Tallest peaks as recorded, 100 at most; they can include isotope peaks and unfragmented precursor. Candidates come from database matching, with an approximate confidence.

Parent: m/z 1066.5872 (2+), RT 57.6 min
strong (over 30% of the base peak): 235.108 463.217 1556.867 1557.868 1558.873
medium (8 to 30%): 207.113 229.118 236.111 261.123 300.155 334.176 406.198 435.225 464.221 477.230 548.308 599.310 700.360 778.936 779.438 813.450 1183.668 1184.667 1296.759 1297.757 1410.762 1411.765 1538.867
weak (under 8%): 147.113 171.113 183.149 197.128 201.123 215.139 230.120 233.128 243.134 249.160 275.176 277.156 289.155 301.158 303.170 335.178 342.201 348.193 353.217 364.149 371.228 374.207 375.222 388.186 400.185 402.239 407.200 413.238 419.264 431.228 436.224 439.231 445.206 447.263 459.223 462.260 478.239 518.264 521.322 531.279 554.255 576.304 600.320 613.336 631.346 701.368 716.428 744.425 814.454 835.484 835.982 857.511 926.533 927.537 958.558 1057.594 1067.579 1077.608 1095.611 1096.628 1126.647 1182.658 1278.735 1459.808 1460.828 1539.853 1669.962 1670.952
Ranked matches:
1) YAVEIPYLGSLILTHSLDK (confident)
Modifications: none
Formula: C100H158N22O29
Mass error: +1.6 ppm
Bonds covered: 15 of 18
Stretches of unproven order: Y1-A2, S10-L11, L17-D18
Peak assignments:
147.113: y1
375.222: y3
462.260: y4
599.310: y5
700.360: y6
813.450: y7
926.533: y8
1126.647: y10
1183.668: y11
1296.759: y12
1459.808: y13
1556.867: y14
778.936: y14++
1669.962: y15
835.484: y15++
235.108: b2
334.176: b3
463.217: b4
576.304: b5
1278.735: y12-H2O
1538.867: y14-H2O
445.206: b4-H2O
207.113: a2
435.225: a4
548.308: a5
1057.594: precursor-H2O++
171.113: internal-AV
197.128: internal-LT-H2O
201.123: internal-SL
215.139: internal-LT
229.118: internal-VE
233.128: internal-PY-CO
243.134: internal-EI
249.160: internal-YL-CO
261.123: internal-PY
277.156: internal-YL
300.155: internal-AVE
342.201: internal-VEI
371.228: internal-LGSL
374.207: internal-IPY
413.238: internal-AVEI
431.228: internal-PYLG
439.231: internal-LTHS
518.264: internal-PYLGS
631.346: internal-PYLGSL
230.120: internal-VE isotope
236.111: b2 isotope
301.158: internal-AVE isotope
335.178: b3 isotope
436.224: a4 isotope
464.221: b4 isotope
701.368: y6 isotope
779.438: y14++ isotope
814.454: y7 isotope
835.982: y15++ isotope
927.537: y8 isotope
1184.667: y11 isotope
1297.757: y12 isotope
1557.868: y14 isotope
1558.873: y14 2nd isotope
1670.952: y15 isotope

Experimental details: Protease: trypsin. Data were collected on Q Exactive.